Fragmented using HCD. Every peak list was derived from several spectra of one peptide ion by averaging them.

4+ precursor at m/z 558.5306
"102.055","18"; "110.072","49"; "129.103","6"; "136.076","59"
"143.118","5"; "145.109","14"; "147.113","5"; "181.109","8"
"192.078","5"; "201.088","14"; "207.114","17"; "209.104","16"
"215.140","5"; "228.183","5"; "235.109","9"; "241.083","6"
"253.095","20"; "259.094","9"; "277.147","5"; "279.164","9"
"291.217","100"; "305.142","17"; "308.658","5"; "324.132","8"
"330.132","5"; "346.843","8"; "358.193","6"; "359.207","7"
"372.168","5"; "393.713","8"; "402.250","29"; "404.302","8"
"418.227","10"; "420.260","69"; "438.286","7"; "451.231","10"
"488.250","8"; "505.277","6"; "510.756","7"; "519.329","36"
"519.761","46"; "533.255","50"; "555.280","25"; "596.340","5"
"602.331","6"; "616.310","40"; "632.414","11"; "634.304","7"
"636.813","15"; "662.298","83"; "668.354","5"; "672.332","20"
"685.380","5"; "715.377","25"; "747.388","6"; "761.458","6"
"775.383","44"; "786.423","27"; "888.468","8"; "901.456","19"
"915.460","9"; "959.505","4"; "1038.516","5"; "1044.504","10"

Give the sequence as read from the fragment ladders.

The precursor ion (m/z 558.5306, charge 4+) has a neutral mass of 2230.093 Da.

Stepping through the y ions from the C-terminus, beginning from water plus a proton (19.018):
y1 291.217: +272.199 = K(+144.10)
y2 420.260: +129.043 = E
y4 685.380: +265.120 = a gap, perhaps H + Q
y5 786.423: +101.043 = T
y6 901.456: +115.033 = D
y7 1038.516: +137.060 = H
What is left from the last y ion to MH+: 1192.58 = a gap, not read here

b ions: N-terminus first, starting mass one proton (1.007):
b 305.142: +304.135 = a gap, perhaps C + G, after taking off the terminal +144.10
b 418.227: +113.085 = L/I
b 533.255: +115.028 = D
b 662.298: +129.043 = E
b 775.383: +113.085 = L/I
b 888.468: +113.085 = L/I
b 959.505: +71.037 = A

Joining the ladders at b 959.505 and y 1038.516: 234.09 = a gap, perhaps A + Y, or F + S, or M(+15.99) + S

The steps fix [gap 304.135]LDELLA[gap 234.09]HDT[gap 265.120]EK[iTRAQ4plex], where a mass stands for residues that they leave open. Any L could be I.

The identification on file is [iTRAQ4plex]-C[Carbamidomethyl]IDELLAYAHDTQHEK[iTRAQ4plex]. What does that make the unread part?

[iTRAQ4plex]-C[Carbamidomethyl] weighs 304.133, for the gap of 304.135.
YA weighs 234.100, for the gap of 234.09.
QH weighs 265.117, for the gap of 265.120.
Whole peptide: calculated 2230.093 Da, measured 2230.093.

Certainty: very strong
Marked peaks: 291.217 y1, 662.298 b4, 420.260 y2, 136.076 imm Y, 533.255 b3, 110.072 imm H, 519.761 y7++, 775.383 b5, 402.250 y2-H2O, 786.423 y5, 555.280 y8++, 253.095 int HD, 672.332 y10++, 901.456 y6, 102.055 imm E, 305.142 b1, 207.114 int AY-CO, 209.104 int AH, 636.813 y9++, 145.109 tag ion, 418.227 b2, 451.231 y6++, 279.164 y3++, 235.109 int AY, 346.843 y7+++, 181.109 int AH-CO, 888.468 b6, 393.713 y5++, 324.132 int AHD, 634.304 a4, 510.756 y7-H2O++, 747.388 a5, 372.168 int YAH, 1038.516 y7, 668.354 y4-NH3, 685.380 y4, 277.147 a1, 959.505 b7